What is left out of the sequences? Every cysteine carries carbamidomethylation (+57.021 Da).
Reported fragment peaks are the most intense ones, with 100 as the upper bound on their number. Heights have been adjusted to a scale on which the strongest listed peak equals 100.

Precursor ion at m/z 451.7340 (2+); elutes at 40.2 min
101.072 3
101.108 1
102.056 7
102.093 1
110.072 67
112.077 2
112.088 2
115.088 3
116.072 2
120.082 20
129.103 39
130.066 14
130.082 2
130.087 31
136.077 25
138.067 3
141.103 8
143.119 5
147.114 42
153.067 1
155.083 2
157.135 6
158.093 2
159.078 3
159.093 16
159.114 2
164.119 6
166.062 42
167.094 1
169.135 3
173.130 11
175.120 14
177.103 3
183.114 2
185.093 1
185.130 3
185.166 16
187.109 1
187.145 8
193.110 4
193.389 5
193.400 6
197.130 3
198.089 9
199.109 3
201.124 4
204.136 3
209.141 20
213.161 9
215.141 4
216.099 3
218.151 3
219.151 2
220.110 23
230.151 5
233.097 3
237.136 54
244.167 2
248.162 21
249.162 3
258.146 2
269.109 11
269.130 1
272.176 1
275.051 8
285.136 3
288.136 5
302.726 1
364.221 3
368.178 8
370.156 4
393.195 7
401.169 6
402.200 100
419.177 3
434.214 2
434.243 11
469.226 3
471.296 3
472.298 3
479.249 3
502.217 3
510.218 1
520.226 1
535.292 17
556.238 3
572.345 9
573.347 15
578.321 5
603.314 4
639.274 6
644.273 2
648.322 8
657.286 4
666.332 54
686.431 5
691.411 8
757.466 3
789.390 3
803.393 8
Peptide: VHMTWTK - secure, 99%
PTMs: none | Elemental formula: C41H63N11O10S | Share of listed intensity explained: 57% | Bonds covered: 6 of 6 | Source protein: Solute carrier family 12 member 6 (SLC12A6, Q9UHW9) | Organism: Homo sapiens | Measured neutral mass: 901.453 Da | Stretches of unproven order: none
Peaks accounted for: 101.11: imm. K | 110.07: imm. H | 129.10: y1-H2O+ | 130.09: y1-NH3+ | 147.11: y1+ | 159.09: imm. W | 209.14: a2+ | 230.15: y2-H2O+ | 233.10: int MT | 237.14: b2+ | 248.16: y2+ | 269.11: int HM | 288.14: int TW | 368.18: b3+ | 370.16: int HMT | 393.20: y6-H2O++ | 401.17: int MTW-H2O | 402.20: y6++ | 419.18: int MTW | 434.24: y3+ | 469.23: b4+ | 520.23: int MTWT | 535.29: y4+ | 556.24: int HMTW | 648.32: y5-H2O+ | 666.33: y5+ | 803.39: y6+

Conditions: Sampled organism(s): Homo sapiens. Recorded for this sample: material: saliva; clinical group: healthy; fraction: 2. The digestion used trypsin. Fragmentation method: HCD.